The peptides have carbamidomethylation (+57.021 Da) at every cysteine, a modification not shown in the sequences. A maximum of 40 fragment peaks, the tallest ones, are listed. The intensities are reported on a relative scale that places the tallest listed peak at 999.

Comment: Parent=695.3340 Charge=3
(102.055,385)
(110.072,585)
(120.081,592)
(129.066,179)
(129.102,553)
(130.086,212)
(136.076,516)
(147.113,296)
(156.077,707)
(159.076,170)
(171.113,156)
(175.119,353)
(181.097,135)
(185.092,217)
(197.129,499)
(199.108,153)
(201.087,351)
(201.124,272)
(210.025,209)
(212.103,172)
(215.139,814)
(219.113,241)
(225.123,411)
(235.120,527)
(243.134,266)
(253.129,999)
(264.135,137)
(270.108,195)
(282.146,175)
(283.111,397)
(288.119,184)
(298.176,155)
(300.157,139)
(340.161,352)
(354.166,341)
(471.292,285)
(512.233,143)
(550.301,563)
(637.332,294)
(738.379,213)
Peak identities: 253.129 -> y2, 215.139 -> a2, 156.077 -> y1, 110.072 -> imm H, 550.301 -> y5, 235.120 -> y2-H2O, 225.123 -> b2-H2O, 102.055 -> a1, 340.161 -> y3, 201.087 -> internal-EA, 354.166 -> b3-H2O, 637.332 -> y6, 201.124 -> internal-IS, 243.134 -> b2, 185.092 -> internal-SP, 738.379 -> y7, 270.108 -> internal-EAS-H2O, 288.119 -> internal-EAS, 282.146 -> internal-AEV-H2O, 159.076 -> internal-AS, 171.113 -> internal-PT-CO, 298.176 -> internal-SPI, 199.108 -> internal-PT, 512.233 -> b5-H2O, 300.157 -> internal-AEV, 181.097 -> internal-PT-H2O
Match: EIEASAEVSPTTMTSPISPH
ID confidence: high
Mods: none
Formula: C88H142N22O34S
Precursor mass error: +1.1 ppm
Backbone bonds with an ion: 7 of 19
From protein: Acrosin-binding protein (ACRBP, Q8NEB7)
Protein positions: 137-156
Measured neutral mass: 2082.980 Da

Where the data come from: The origin of the sample is Homo sapiens. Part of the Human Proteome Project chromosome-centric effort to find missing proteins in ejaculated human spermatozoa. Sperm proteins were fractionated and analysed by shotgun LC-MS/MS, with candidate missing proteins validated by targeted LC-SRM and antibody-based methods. For these spectra the fragmentation method was HCD.